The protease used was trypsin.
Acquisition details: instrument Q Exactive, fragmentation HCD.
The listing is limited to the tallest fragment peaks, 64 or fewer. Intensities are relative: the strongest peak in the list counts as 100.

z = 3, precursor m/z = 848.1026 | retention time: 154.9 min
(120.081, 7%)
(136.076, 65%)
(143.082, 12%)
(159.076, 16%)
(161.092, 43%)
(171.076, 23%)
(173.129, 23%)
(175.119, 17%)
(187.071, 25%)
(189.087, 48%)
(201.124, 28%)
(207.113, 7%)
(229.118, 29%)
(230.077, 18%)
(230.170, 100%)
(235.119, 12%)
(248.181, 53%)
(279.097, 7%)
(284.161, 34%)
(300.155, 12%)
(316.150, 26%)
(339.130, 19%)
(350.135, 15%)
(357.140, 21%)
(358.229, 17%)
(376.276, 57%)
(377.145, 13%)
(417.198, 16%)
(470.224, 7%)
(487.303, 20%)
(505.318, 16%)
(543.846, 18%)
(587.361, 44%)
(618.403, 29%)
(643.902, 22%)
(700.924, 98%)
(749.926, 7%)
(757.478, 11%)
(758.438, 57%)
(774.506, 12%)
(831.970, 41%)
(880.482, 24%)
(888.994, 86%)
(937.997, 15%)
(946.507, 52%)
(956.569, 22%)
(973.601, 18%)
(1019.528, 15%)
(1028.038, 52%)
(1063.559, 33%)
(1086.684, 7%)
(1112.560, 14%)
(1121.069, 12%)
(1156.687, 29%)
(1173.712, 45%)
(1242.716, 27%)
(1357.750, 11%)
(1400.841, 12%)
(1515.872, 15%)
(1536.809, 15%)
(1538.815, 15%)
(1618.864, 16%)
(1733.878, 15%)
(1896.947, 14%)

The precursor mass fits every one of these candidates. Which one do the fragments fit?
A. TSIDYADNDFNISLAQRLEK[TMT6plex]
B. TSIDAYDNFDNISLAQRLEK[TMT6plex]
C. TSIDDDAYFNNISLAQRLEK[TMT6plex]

Best fit: B
A count of matched b and y ions gives 20 for A, 23 for B and 17 for C.

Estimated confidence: 99%
Assigned peaks: 376.28 y1 | 505.32 y2 | 618.40 y3 | 774.51 y4 | 973.60 y6 | 487.30 y6^2 | 1086.68 y7 | 543.85 y7^2 | 1173.71 y8 | 587.36 y8^2 | 643.90 y9^2 | 1400.84 y10 | 700.92 y10^2 | 1515.87 y11 | 758.44 y11^2 | 831.97 y12^2 | 888.99 y13^2 | 946.51 y14^2 | 1028.04 y15^2 | 1063.56 y16^2 | 1121.07 y17^2 | 189.09 b2 | 417.20 b4 | 757.48 y4-17 | 956.57 y6-17 | 1156.69 y8-17 | 749.93 y11-17^2 | 880.48 y13-17^2 | 938.00 y14-17^2 | 1019.53 y15-17^2 | 1112.56 y17-17^2 | 171.08 b2-18 | 284.16 b3-18 | 470.22 b5-18 | 161.09 a2 | 159.08 int(DA-28) | 173.13 int(SI-28) | 187.07 int(DA) | 201.12 int(SI) | 229.12 int(ID) | 230.08 int(DN) | 279.10 int(YD) | 300.16 int(IDA) | 316.15 int(SID) | 350.14 int(DAY) | 377.15 int(DNF) | 120.08 Imm-F | 136.08 Imm-Y | 230.17 tag ion